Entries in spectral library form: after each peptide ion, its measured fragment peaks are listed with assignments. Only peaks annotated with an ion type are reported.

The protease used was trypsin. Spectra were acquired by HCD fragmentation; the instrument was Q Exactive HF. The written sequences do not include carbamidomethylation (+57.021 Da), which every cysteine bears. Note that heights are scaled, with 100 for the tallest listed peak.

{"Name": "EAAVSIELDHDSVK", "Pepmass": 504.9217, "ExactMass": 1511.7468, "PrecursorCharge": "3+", "ms2": [[102.055, 51, "a1"], [110.071, 34, "immonium H"], [129.102, 78, "y1-H2O"], [130.086, 56, "y1-NH3"], [147.112, 91, "y1"], [173.092, 83, "a2"], [183.076, 48, "b2-H2O"], [201.086, 40, "b2"], [240.134, 14, "internal AVS-H2O"], [246.180, 8, "y2"], [254.114, 22, "b3-H2O"], [258.144, 22, "internal AVS"], [272.123, 13, "b3"], [330.164, 26, "internal SIE"], [333.212, 17, "y3"], [353.180, 10, "b4-H2O"], [368.118, 14, "internal DHD"], [407.207, 10, "y7^2+"], [439.193, 8, "internal HDSV"], [448.238, 26, "y4"], [462.723, 42, "y8-H2O^2+"], [471.729, 25, "y8^2+"], [481.201, 8, "internal LDHD"], [528.272, 23, "y9^2+"], [571.786, 37, "y10^2+"], [585.297, 39, "y5"], [700.323, 47, "y6"], [795.389, 14, "y7-H2O"], [813.406, 63, "y7"], [924.434, 27, "y8-H2O"], [942.449, 100, "y8"], [1055.528, 10, "y9"], [1142.564, 21, "y10"]]}
Assignment confidence: 0.99

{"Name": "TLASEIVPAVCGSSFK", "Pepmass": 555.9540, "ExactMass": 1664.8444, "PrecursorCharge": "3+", "ms2": [[102.055, 15, "immonium E"], [120.080, 73, "immonium F"], [129.102, 90, "y1-H2O"], [130.086, 18, "y1-NH3"], [133.043, 10, "immonium C(cam)"], [147.112, 32, "y1"], [187.143, 100, "a2"], [197.127, 15, "b2-H2O"], [215.138, 60, "b2"], [268.164, 19, "b3-H2O"], [270.107, 21, "internal ASE-H2O"], [286.175, 14, "b3"], [288.117, 19, "internal ASE"], [294.178, 14, "y2"], [330.164, 17, "internal SEI"], [373.205, 9, "b4"], [381.212, 7, "y3"], [401.200, 14, "internal LASE"], [476.729, 50, "y9^2+"], [484.240, 34, "b5-H2O"], [502.250, 20, "b5"], [525.264, 24, "y5"], [597.325, 16, "b6-H2O"], [615.335, 13, "b6"], [685.292, 48, "y6"], [784.360, 38, "y7"], [855.397, 35, "y8"], [952.452, 91, "y9"]]}
Assignment confidence: 0.99

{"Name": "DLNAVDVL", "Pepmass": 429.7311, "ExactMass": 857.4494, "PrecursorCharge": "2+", "ms2": [[132.101, 100, "y1"], [143.117, 4, "internal AV-CO"], [158.092, 15, "internal NA-CO"], [171.112, 3, "internal AV"], [186.086, 28, "internal NA"], [187.107, 23, "internal VD-CO"], [201.122, 74, "a2"], [211.107, 1, "b2-H2O"], [215.102, 12, "internal VD"], [228.133, 6, "internal LN"], [229.117, 30, "b2"], [231.169, 7, "y2"], [285.154, 14, "internal NAV"], [286.136, 7, "internal AVD"], [299.169, 5, "internal LNA"], [314.169, 1, "internal VDV"], [315.165, 2, "a3"], [325.149, 4, "b3-H2O"], [328.187, 1, "y3-H2O"], [343.159, 43, "b3"], [386.202, 4, "a4"], [396.186, 2, "b4-H2O"], [397.168, 1, "b4-NH3"], [400.181, 15, "internal NAVD"], [414.196, 38, "b4"], [485.271, 2, "a5"], [496.233, 3, "b5-NH3"], [513.264, 5, "b5"], [610.280, 1, "b6-H2O"], [611.267, 3, "b6-NH3"], [628.291, 4, "b6"]]}
Assignment confidence: 0.99